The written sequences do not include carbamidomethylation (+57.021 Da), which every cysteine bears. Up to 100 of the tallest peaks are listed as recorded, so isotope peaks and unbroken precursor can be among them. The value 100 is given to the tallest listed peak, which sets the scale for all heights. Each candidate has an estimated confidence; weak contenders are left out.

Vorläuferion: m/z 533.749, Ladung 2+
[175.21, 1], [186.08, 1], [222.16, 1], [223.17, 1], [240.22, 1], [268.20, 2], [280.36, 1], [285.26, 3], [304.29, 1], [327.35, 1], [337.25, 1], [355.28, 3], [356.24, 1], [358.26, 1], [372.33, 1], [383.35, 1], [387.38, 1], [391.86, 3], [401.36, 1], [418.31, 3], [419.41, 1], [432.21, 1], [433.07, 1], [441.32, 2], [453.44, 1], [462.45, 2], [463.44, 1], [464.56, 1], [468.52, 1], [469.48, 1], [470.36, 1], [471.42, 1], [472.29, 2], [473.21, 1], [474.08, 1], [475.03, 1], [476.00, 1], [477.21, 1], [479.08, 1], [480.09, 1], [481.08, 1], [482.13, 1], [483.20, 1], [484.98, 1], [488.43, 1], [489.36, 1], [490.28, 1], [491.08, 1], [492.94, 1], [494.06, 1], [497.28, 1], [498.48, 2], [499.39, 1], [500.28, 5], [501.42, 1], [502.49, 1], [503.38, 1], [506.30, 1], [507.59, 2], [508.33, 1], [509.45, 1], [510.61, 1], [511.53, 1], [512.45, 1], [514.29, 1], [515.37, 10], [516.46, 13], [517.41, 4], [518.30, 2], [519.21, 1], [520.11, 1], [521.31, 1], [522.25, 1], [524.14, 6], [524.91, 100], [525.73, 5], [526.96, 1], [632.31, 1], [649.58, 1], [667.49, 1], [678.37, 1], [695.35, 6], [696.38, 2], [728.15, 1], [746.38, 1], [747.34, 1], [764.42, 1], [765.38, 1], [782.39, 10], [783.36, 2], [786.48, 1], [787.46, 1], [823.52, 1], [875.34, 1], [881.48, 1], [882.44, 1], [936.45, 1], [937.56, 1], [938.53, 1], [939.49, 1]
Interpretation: QGVSYNNER
Probability: 0.99
Next best: nothing close
Chemical formula: C43H67N15O17
Theoretical neutral mass: 1065.4839 Da
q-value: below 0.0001
Neutral mass: 1065.483 Da
Order taken from the database: Q1-G2, Y5-N6, N7-R9
Peak annotations: 418.31 y3, 695.35 y5, 782.39 y6, 391.86 y6++, 441.32 y7++, 285.26 b3, 515.37 y4-NH3, 268.20 b3-NH3, 355.28 b4-NH3, 524.91 p-H2O++, 356.24 b4-NH3 13C, 419.41 y3 13C, 696.38 y5 13C, 783.36 y6 13C

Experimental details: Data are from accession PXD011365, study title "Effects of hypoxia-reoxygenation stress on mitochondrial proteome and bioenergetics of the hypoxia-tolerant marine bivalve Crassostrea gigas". The sample was obtained from Magallana gigas. Sample conditions: material: gill mitochondria; extract: phosphoprotein-enriched mitochondrial proteins. The sample was digested using trypsin. Fragment m/z values are accurate only to about 0.5.